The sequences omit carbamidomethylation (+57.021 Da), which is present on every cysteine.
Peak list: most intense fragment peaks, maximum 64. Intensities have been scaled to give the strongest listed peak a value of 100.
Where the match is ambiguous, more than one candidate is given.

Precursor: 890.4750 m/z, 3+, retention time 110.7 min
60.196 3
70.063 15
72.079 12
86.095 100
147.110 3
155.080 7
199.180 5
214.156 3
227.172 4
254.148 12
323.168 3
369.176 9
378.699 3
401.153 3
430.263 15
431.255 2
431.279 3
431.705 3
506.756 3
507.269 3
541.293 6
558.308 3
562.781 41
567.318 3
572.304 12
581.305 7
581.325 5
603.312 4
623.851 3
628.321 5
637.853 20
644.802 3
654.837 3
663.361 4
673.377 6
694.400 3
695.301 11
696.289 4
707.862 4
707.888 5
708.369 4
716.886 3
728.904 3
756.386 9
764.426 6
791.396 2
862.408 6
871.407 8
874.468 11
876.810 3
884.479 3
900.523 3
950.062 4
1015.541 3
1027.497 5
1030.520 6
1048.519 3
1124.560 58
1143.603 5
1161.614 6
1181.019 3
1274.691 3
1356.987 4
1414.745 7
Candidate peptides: {"LLADQSFVSSILASLPGVDPNDPSVK": "90%"}
Modified residues: none
Molecular formula: C119H193N29O40
Monoisotopic mass: 2668.3960 Da
Explained intensity: 69%
Bonds covered: 14 of 25
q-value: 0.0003
Measured neutral mass: 2668.403 Da
Assignments: y_1+ +K = 147.11, y_4+ +PSV = 430.26, y_7+ +PND = 756.39, y_7++ = 378.70, y_8+ +D = 871.41, y_10+ +GV = 1027.50, y_11+ +P = 1124.56, y_11++ = 562.78, y_23+++ = 791.40, b_2+ +LL = 227.17, b_5+ +ADQ = 541.29, b_6+ +S = 628.32, b_8+ +FV = 874.47, b_10+ +SS = 1048.52, b_11+ +I = 1161.61, b_12+ +L = 1274.69, b_10-H2O+ = 1030.52, b_11-H2O+ = 1143.60, b_14-H2O+ = 1414.75, a_2+ = 199.18, precursor-H2O+++ = 884.48, int PG = 155.08, int PGV = 254.15, int PGVD = 369.18, immonium P = 70.06, immonium V = 72.08, immonium L/I = 86.10

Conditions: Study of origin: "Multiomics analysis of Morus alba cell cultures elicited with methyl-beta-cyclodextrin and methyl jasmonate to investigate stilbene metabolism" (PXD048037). In terms of species, the sample is from Morus alba. Conditions of this sample: material: suspension culture cells; extract: total protein, phenol extraction, tryptic digest. Protein digestion was performed with trypsin. Mass spectrometer: 6550 iFunnel Q-TOF LC/MS. Fragmentation method: CID.